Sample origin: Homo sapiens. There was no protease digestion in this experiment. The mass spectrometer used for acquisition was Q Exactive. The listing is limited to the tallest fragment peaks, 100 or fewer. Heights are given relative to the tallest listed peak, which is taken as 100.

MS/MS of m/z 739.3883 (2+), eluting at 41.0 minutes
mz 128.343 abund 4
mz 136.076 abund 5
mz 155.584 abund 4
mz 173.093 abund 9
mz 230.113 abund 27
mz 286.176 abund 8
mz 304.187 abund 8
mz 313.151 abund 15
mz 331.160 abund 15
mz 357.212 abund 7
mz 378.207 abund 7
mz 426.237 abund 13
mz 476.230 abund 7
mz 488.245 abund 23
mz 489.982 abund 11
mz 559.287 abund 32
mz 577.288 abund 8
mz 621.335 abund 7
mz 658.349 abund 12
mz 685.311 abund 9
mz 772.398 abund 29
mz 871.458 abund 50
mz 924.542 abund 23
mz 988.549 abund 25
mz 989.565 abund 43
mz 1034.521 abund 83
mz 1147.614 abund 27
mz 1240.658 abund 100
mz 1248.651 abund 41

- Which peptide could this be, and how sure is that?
  TQTLYVNVAPRDT
Match confidence: 99%

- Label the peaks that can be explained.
  488.245: y4
559.287: y5
658.349: y6
772.398: y7
871.458: y8
1034.521: y9
1147.614: y10
1248.651: y11
230.113: b2
331.160: b3
313.151: b3-H2O
426.237: b4-H2O
136.076: Y immonium